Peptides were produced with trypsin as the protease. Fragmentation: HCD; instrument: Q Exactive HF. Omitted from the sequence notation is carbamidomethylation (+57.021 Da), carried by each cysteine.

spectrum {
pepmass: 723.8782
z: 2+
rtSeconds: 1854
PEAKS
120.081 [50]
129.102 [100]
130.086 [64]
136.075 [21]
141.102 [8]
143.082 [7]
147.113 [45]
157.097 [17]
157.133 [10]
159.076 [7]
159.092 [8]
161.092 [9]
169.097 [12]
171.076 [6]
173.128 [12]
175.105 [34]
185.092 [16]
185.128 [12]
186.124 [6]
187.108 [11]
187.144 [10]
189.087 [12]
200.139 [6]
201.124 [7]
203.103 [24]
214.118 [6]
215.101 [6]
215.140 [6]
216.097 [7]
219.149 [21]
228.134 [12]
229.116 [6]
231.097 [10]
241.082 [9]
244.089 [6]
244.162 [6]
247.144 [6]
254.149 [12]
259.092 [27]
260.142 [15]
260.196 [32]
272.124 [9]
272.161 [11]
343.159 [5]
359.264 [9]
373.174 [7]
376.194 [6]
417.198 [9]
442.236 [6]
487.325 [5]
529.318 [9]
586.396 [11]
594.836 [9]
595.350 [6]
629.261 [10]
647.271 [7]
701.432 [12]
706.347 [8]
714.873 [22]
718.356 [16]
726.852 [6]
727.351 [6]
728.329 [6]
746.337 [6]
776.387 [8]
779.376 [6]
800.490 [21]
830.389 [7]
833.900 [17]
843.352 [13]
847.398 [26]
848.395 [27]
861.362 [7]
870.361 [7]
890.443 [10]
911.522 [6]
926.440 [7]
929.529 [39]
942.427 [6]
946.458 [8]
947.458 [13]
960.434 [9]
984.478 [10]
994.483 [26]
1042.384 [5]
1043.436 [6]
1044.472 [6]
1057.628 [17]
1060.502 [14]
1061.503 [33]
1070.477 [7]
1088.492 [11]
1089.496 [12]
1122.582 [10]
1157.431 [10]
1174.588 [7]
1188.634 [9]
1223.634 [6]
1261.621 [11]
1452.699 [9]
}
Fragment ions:
147.113	y(1)
260.196	y(2)
359.264	y(3)
487.325	y(4)
586.396	y(5)
800.490	y(7)
929.529	y(8)
1057.628	y(9)
529.318	y(9)^2+
594.836	y(10)^2+
259.092	b(2)
647.271	b(5)
746.337	b(6)
861.362	b(7)
960.434	b(8)
1088.492	b(9)
129.102	y(1)-H2O
130.086	y(1)-NH3
911.522	y(8)-H2O
241.082	b(2)-H2O
629.261	b(5)-H2O
728.329	b(6)-H2O
843.352	b(7)-H2O
942.427	b(8)-H2O
1070.477	b(9)-H2O
231.097	a(2)
1060.502	a(9)
714.873	precursor-H2O^2+
343.159	int DVQ
1089.496	b(9) isotope
Putative IDs:
- EEMKEVDVQVLK, probability 0.99
Modified residues: none
Elemental formula: C62H107N15O22S
Calculated monoisotopic mass: 1445.7436 Da
Mass error: -1.2 ppm
Explained intensity: 41%
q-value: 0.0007
Precursor neutral mass: 1445.742 Da